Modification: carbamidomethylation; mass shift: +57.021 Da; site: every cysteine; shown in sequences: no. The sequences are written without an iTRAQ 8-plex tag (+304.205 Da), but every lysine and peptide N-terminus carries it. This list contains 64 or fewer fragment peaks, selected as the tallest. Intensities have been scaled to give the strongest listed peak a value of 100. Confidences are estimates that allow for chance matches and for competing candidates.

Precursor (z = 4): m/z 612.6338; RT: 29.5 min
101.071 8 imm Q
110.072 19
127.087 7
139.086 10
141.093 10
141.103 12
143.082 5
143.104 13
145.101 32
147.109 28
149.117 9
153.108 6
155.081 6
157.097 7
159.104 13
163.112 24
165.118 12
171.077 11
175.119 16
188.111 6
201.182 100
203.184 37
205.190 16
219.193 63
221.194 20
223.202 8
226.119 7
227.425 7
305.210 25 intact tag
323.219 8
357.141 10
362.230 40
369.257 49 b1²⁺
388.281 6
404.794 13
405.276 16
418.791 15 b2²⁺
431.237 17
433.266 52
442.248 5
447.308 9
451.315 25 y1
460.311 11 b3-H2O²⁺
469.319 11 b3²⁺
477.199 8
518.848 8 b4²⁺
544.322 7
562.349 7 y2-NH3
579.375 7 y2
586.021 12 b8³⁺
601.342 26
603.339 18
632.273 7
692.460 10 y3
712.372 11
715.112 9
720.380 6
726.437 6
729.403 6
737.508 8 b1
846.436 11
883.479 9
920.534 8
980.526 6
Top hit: KVTVGKDDIQK, probability 0.99
Calculated mass: 2446.5194 Da | Observed mass: 2446.506 Da

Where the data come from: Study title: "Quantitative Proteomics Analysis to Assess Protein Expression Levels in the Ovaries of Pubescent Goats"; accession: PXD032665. The sample under study is from Capra hircus. Sample conditions: strain: Anhui white goat; material: ovary; itraq mix: prepubertal and pubertal ovaries. Enzymatic digestion was performed using trypsin. The mass spectrometer was Q Exactive HF.